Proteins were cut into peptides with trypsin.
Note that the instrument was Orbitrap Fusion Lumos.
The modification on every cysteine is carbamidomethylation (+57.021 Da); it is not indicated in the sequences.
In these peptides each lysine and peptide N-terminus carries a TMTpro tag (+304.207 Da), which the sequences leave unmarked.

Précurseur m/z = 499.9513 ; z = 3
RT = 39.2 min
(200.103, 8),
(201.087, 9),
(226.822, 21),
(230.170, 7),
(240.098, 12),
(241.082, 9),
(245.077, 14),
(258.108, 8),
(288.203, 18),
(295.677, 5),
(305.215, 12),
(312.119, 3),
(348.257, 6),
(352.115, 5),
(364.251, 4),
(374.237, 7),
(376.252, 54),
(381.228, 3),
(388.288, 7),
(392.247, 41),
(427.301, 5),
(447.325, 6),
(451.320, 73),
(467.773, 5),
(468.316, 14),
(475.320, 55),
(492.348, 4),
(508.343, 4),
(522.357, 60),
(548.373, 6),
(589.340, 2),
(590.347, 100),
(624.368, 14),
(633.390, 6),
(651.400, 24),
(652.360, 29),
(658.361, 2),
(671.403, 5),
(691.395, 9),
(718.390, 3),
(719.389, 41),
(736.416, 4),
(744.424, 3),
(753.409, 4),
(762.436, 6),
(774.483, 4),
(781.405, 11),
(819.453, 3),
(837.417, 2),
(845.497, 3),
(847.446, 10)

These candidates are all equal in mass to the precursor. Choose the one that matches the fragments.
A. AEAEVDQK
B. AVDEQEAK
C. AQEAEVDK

Select B (AVDEQEAK).

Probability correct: 99%
Assignments: 201.087 internal EA, 240.098 internal EQ-H2O, 245.077 internal DE, 258.108 internal EQ, 305.215 whole tag, 348.257 a1, 376.252 b1, 381.228 y4-H2O²⁺, 447.325 a2, 451.320 y1, 475.320 b2, 522.357 y2, 590.347 b3, 633.390 y3-H2O, 651.400 y3, 691.395 a4, 719.389 b4, 762.436 y4-NH3, 819.453 a5, 847.446 b5